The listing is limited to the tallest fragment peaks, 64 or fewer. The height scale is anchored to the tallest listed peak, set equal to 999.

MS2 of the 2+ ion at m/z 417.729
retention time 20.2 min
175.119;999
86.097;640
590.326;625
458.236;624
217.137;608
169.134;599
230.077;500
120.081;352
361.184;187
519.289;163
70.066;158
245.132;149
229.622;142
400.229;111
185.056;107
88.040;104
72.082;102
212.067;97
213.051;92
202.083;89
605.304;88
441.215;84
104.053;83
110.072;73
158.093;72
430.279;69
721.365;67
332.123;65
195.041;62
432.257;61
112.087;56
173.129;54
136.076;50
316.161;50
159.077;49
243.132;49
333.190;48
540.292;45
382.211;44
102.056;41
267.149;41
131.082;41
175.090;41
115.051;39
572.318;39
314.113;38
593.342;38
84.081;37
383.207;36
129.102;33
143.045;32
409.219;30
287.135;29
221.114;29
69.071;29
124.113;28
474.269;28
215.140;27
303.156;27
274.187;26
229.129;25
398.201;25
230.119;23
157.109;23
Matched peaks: immonium V at 72.082 | immonium L/I at 86.097 | immonium M at 104.053 | immonium R-NH3 at 112.087 | internal AS-CO at 131.082 | y1-H2O at 157.109 | y1-NH3 at 158.093 | internal AS at 159.077 | y1 at 175.119 | a2 at 217.137 | y2-NH3 at 229.129 | b2 at 245.132 | y3-NH3 at 316.161 | y3 at 333.190 | y7++ at 361.184 | prec-NH3++ at 409.219 | y4 at 432.257 | y5 at 519.289 | y6-H2O at 572.318 | y6 at 590.326 | y7 at 721.365
Sequence: IMASVSAR
Conf.: 0.99
Other contenders: n/a
Modified residues: none
Formula: C34H63N11O11S
Intensity explained: 49%
Cleavages seen: 6 of 7
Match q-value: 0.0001
Protein match: SUF system FeS cluster assembly SufBD core domain-containing protein (FRAAL4562, Q0RH30)
Precursor neutral mass: 833.443 Da

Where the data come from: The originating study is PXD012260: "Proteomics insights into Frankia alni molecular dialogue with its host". The sample is from Frankia alni ACN14a. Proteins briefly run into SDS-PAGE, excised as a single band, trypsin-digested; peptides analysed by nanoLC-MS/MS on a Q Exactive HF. Sample details: strain: ACN14a. The peptides result from digestion with trypsin.